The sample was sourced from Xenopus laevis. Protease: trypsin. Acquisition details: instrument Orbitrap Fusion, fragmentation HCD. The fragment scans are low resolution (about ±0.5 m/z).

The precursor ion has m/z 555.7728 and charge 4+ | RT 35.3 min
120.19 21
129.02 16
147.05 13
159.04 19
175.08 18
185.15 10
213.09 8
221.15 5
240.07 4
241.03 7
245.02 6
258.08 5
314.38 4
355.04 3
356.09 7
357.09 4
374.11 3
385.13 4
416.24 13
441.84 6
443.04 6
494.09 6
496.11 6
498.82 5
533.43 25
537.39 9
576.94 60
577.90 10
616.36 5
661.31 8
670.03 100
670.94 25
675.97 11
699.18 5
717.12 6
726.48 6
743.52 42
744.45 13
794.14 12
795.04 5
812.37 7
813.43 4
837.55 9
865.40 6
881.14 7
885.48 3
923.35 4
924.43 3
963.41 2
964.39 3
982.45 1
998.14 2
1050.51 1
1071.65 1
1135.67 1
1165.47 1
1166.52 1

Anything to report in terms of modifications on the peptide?
The answer is no.

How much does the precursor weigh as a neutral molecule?
It comes to 2219.062 Da, via (m/z − 1.00728) × 4.

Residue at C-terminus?
R = arginine.

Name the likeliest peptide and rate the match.
QEDSSSTFWSPRPSPDKLR [99%]

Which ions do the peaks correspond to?
immonium F = 120.19, immonium W = 159.04, y1 = 175.08, b2-H2O = 240.07, b2-NH3 = 241.03, b2 = 258.08, b3-H2O = 355.04, y3 = 416.24, b4-NH3 = 443.04, y9++ = 533.43, y10++ = 576.94, y11++ = 670.03, y12++ = 743.52, y13++ = 794.14, y7 = 812.37, y7 isotope = 813.43, y14++ = 837.55, y15++ = 881.14

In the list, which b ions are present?
b2.

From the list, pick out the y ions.
y1, y3, y7, y9, y10, y11, y12, y13, y14 and y15.

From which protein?
Zona pellucida sperm-binding protein 3 (LOC108703555, A0A8J0U2G9), residues 273 to 291.